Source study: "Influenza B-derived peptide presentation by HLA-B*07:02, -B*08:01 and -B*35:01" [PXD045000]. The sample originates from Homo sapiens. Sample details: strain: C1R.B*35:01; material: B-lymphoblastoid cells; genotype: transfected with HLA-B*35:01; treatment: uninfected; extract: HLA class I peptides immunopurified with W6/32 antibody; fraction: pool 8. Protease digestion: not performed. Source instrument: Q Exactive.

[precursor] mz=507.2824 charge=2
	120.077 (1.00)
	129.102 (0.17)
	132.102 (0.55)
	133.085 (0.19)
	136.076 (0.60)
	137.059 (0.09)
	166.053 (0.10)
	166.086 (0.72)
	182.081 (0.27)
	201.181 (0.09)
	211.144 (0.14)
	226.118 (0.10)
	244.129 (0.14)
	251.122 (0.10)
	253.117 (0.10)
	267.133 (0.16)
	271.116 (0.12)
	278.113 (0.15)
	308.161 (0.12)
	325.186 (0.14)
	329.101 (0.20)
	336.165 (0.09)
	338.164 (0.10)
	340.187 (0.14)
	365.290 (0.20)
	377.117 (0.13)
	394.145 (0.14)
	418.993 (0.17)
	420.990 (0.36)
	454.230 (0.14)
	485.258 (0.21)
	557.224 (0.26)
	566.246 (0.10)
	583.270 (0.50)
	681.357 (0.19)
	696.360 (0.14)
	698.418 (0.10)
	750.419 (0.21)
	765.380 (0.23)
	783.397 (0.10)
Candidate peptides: {"NPIEEISVL": "fairly high", "PVQEELSVL": "very low"}
Calculated mass: 1012.5441 Da; Precursor error: +6.1 ppm; Matched intensity: 27%; Cleavages seen: 6 of 8; Protein: Structural maintenance of chromosomes protein 4 (SMC4, Q9NTJ3); Protein positions: 1050-1058; Residues the ladder does not order: N1-I3
Identified fragments for the first candidate:
m/z 132.102: y1
m/z 583.270: b5
m/z 765.380: b7-H2O
m/z 485.258: int(IEEI)
m/z 696.360: b6
m/z 454.230: b4
m/z 325.186: b3
m/z 340.187: int(PIE)
m/z 308.161: b3-NH3
m/z 783.397: b7
m/z 566.246: b5-NH3